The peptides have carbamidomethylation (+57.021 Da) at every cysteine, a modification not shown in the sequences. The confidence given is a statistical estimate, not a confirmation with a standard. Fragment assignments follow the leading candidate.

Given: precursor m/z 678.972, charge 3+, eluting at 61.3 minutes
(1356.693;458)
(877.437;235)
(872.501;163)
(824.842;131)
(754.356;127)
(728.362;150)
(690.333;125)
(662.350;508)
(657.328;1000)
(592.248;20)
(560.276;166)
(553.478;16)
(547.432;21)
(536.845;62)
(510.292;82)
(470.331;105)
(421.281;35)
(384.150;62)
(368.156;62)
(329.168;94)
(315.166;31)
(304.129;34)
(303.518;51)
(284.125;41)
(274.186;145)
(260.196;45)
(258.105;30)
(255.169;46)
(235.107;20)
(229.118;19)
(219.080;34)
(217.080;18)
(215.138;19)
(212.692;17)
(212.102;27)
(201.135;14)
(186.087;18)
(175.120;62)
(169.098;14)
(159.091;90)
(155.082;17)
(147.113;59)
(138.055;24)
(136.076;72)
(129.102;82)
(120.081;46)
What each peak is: 120.081 immonium F | 136.076 immonium Y | 155.082 b2-CH4SO | 159.091 immonium W | 175.120 y1 | 212.102 internal-PGG | 219.080 b2 | 274.186 y2 | 329.168 y7++ | 368.156 internal-YFG | 384.150 internal-PGGGD | 560.276 y6 | 657.328 y7 | 728.362 y8
Top hit: AM(+15.99)YFGGVYDTWAPGGGDVR - fairly confident, 90%
PTMs: oxidation on M2 | Monoisotopic mass: 2033.8942 Da | Bonds covered: 6 of 18 | Source protein: Photosystem II CP43 reaction center protein (psbC, P10898) | Measured neutral mass: 2033.894 Da | Order not shown by the fragments: A1-M2, Y3-W11, G14-D17

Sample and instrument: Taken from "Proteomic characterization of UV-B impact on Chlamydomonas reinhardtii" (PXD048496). Origin (species): Chlamydomonas reinhardtii. Sample details: material: cells, membrane-enriched pellet; treatment: control (UV-B blocked); time: 16 h; medium: High Salt Medium. The proteins had been digested by trypsin. The instrument in this experiment was Q Exactive HF.